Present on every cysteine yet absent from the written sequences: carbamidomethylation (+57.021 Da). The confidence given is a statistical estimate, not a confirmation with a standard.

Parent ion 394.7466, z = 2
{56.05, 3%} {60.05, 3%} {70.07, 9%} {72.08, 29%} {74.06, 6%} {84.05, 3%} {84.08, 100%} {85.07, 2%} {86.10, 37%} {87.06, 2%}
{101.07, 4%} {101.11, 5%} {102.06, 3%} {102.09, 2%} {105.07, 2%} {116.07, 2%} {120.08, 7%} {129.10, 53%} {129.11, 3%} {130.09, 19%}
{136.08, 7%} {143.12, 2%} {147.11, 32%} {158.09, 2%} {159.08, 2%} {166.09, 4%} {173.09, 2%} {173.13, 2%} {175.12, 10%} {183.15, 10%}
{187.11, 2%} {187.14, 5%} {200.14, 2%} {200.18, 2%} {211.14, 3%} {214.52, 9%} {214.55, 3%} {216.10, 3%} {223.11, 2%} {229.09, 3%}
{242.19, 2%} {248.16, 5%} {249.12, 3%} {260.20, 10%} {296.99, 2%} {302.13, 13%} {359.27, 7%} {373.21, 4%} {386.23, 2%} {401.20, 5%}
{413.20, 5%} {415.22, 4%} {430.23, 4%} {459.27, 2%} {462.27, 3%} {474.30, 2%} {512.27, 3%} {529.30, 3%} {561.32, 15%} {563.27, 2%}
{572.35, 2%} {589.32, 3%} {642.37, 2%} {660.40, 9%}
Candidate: KVSDVLK
Assignment confidence: 0.99
Lower-ranked matches: nothing close
Monoisotopic mass: 787.4804 Da
Mass error: -2.2 ppm
Intensity explained: 72%
Cleavages seen: 6 of 6
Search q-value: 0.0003
Taxon: Homo sapiens
Neutral mass: 787.479 Da
Residues whose order the peaks leave open: none
What each peak is: K-NH3 immonium at 84.08; y1-H2O at 129.10; L/I immonium at 86.10; y1 at 147.11; V immonium at 72.08; y1-NH3 at 130.09; y5 at 561.32; VSD internal at 302.13; y2 at 260.20; y6 at 660.40; y3 at 359.27; b4-NH3 at 413.20; VSDV internal at 401.20; a1 at 101.11; b4 at 430.23; SDVL internal at 415.22; b5 at 529.30; b2-NH3 at 211.14; b5-NH3 at 512.27; S immonium at 60.05; a2 at 200.18; y2-H2O at 242.19; parent-NH3^2 at 386.23; y4 at 474.30

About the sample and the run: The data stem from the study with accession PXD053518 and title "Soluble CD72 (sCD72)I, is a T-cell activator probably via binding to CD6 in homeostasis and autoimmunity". The sample was taken from Homo sapiens. Experimental condition: material: activated CD4+ T cells; clinical group: healthy; extract: anti-V5 immunoprecipitation, in-gel tryptic digest. enzyme=trypsin. The fragmentation method was HCD, and the measurements were made on Q Exactive HF.